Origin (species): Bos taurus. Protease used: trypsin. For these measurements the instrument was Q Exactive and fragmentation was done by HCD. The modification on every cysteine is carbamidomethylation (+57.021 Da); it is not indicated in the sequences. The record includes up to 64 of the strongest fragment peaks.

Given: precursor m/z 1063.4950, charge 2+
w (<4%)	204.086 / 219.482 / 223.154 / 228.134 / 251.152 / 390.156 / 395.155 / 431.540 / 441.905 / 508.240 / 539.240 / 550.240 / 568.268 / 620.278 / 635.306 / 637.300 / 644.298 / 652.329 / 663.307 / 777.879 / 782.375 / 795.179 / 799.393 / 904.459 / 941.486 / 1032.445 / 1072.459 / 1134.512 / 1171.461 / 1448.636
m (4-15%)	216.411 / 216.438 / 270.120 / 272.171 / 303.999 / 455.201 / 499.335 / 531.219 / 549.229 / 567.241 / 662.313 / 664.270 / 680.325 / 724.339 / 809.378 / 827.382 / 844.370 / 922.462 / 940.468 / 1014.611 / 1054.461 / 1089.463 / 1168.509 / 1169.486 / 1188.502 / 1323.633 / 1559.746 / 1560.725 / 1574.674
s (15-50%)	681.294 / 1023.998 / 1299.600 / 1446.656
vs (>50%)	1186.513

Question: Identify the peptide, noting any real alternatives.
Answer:
  ATSSGYIFLPGSTYPEGQHN (very strong, 99%)

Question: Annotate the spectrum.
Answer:
y2: 270.120
int. SSGY: 395.155
y4: 455.201
b6-H2O: 549.229
b6: 567.241
a7: 652.329
b7-H2O: 662.313
y6-NH3: 664.270
b7: 680.325
y6: 681.294
a8: 799.393
b8-H2O: 809.378
b8: 827.382
y7: 844.370
b9-H2O: 922.462
b9: 940.468
y9: 1032.445
y10: 1089.463
y11-H2O: 1168.509
y11-NH3: 1169.486
y11: 1186.513
y12: 1299.600
y13: 1446.656
y14: 1559.746

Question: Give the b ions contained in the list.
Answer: b6, b7, b8 and b9.

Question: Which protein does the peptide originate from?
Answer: MHC class II antigen (HLA-DMB, Q58DW7), residues 243 to 262; the same sequence is also encoded elsewhere (other genes: 1).